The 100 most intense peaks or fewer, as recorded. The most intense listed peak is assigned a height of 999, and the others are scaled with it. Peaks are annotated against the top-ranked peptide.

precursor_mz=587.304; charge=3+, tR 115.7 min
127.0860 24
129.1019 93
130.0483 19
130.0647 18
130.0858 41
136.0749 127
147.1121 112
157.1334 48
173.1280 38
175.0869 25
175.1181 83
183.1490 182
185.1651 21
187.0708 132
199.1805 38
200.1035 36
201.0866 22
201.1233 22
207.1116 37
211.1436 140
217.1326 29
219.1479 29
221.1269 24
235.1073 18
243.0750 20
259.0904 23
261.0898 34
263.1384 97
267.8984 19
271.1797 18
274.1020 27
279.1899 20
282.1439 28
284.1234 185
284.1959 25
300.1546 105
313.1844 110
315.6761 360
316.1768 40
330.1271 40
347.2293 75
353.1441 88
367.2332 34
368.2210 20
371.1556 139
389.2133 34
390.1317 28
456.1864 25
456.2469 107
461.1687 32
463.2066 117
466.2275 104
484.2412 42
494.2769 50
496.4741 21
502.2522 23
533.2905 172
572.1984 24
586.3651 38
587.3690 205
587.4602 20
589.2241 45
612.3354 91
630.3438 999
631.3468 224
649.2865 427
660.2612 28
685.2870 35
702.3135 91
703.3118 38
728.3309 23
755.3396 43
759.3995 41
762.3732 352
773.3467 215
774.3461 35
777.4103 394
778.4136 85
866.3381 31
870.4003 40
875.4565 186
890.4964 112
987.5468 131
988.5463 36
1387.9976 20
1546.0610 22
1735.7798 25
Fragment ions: 147.1121 is y1 +K, 347.2293 is y3 +SI, 533.2905 is y5 +GE, 630.3438 is y6 +P, 315.6761 is y6++, 777.4103 is y7 +F, 389.2133 is y7++, 890.4964 is y8 +L, 987.5468 is y9 +P, 494.2769 is y9++, 313.1844 is b3 +LAQ, 702.3135 is b6 +MEE, 773.3467 is b7 +A, 870.4003 is b8 +P, 129.1019 is y1-H2O, 130.0858 is y1-NH3, 612.3354 is y6-H2O, 759.3995 is y7-H2O, 685.2870 is b6-NH3, 755.3396 is b7-H2O, 157.1334 is a2, 173.1280 is SI-CO internal, 183.1490 is PL-CO internal, 187.0708 is GE internal, 200.1035 is AQ internal, 201.0866 is EA internal, 201.1233 is SI internal, 211.1436 is PL internal, 259.0904 is EE internal, 261.0898 is ME internal, 274.1020 is GES internal, 284.1234 is PGE internal, 330.1271 is EEA internal, 371.1556 is PGES internal, 390.1317 is MEE internal, 461.1687 is MEEA internal, 484.2412 is PGESI internal, 316.1768 is y6++ isotope, 631.3468 is y6 isotope, 703.3118 is b6 isotope, 774.3461 is b7 isotope, 778.4136 is y7 isotope, 988.5463 is y9 isotope
Putative peptide: LAQMEEAPLFPGESIK
Confidence: secure
Mods: none; Elemental formula: C79H126N18O25S; Monoisotopic mass: 1758.8862 Da; Source protein: Phosphatidylinositol-3-phosphate phosphatase MTMR1 (Mtmr1, Q9Z2C4); Residues: 96-111; Organism: Mus musculus; Measured neutral mass: 1758.890 Da; Residues the ladder does not order: L1-Q3, M4-E6, G12-E13, S14-I15

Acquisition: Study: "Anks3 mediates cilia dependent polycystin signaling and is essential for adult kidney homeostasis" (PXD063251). Derived from Mus musculus. Sample details: strain: Pkd1 flox/flox; Pax8rtTA; TetOCre; material: primary kidney cell culture; extract: anti-Anks3 immunoprecipitate, 75 kDa gel band. Proteins were subjected to digestion with trypsin. The measurements were made on Q Exactive Plus.